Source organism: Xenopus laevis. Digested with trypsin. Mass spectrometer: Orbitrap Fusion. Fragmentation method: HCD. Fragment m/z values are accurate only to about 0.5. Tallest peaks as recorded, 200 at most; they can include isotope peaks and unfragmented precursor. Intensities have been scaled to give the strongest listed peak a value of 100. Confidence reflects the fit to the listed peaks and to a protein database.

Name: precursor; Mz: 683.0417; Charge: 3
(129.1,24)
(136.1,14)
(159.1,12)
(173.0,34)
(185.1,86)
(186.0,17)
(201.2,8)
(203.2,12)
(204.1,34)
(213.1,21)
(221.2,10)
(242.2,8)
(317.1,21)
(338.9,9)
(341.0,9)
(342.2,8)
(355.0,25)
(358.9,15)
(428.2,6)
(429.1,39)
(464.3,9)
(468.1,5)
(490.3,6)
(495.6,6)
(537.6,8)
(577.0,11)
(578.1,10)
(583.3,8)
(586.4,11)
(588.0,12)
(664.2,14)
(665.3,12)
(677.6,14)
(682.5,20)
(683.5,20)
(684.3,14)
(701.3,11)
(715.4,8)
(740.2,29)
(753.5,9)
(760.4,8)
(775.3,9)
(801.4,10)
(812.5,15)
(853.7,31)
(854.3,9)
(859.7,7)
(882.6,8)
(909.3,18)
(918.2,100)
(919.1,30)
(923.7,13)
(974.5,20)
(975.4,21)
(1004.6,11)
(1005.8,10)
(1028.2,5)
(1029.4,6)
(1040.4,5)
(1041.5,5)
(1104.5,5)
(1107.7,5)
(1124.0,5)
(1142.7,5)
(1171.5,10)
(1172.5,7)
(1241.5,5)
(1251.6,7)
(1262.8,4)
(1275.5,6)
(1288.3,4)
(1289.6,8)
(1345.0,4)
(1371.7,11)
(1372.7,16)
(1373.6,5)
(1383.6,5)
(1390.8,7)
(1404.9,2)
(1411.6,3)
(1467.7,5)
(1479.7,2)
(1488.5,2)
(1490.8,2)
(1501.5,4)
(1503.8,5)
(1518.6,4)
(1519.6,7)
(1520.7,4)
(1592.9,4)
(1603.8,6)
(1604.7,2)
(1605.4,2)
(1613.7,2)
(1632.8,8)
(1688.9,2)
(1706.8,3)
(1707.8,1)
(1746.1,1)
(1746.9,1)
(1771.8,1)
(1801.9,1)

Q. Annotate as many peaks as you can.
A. y2 at 204.1; y3 at 317.1; y3 2+ at 159.1; y4 at 464.3; y6 at 664.2; y13 2+ at 740.2; y15 2+ at 853.7; y16 2+ at 918.2; y17 2+ at 974.5; b2 at 213.1; b9 at 1040.4; b12 at 1383.6; y1-H2O at 129.1; b11-NH3 at 1251.6; a2 at 185.1; a4 at 428.2

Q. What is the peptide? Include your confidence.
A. VIENLDSLRDLDSLFLGK [confident, 99%]

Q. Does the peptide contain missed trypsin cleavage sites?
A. missed=1; after R9.